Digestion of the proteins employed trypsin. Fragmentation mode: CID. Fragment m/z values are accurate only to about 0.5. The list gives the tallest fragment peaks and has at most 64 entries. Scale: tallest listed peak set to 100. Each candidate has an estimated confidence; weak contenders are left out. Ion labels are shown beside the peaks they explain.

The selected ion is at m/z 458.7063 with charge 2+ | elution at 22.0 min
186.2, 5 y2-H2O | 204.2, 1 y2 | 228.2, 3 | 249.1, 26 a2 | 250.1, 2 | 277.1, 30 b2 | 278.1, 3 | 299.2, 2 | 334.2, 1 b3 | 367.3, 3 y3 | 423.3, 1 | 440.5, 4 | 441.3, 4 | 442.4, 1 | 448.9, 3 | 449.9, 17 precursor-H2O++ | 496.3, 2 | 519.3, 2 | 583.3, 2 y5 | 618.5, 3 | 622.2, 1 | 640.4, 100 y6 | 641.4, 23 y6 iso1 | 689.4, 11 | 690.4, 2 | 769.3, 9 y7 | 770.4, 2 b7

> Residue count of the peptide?
Length: 8 residues.

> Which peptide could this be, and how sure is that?
FEGSEYGK (prob. 0.99)